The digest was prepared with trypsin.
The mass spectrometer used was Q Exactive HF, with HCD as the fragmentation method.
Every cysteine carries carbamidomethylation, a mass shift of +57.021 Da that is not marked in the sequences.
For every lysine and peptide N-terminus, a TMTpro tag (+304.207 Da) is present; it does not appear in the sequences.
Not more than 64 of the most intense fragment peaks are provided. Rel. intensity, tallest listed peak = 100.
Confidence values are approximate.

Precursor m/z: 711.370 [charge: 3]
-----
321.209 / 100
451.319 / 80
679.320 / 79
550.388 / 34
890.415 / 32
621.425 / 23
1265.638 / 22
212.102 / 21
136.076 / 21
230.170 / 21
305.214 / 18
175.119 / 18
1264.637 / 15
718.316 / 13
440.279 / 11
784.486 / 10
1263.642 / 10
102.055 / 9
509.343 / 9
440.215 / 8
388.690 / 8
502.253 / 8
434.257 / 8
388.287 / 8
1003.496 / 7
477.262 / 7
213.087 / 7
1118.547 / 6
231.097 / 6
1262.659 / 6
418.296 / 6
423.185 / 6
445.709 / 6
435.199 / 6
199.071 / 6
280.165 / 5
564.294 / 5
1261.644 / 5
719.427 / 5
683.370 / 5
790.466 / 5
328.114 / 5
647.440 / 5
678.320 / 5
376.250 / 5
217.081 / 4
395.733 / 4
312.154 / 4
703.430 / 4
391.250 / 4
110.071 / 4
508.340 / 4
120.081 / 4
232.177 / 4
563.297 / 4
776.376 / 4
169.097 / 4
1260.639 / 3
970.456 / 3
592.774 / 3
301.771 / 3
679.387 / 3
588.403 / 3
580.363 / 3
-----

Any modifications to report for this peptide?
Nope.

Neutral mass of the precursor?
That works out to 2131.088 Da: (m/z − 1.00728) × 3.

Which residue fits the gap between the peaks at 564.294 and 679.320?
The peaks are 115.026 apart, matching aspartate (D) with residue mass 115.027.

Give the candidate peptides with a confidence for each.
GDSDPNLDTEYAVK
Reliability: 99%

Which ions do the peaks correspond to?
451.319 is y1 | 679.320 is b4 | 550.388 is y2 | 890.415 is b6 | 621.425 is y3 | 136.076 is immonium Y | 305.214 is cleaved tag | 784.486 is y4 | 102.055 is immonium E | 440.215 is internal DPNL | 1003.496 is b7 | 477.262 is b2 | 564.294 is b3 | 776.376 is b5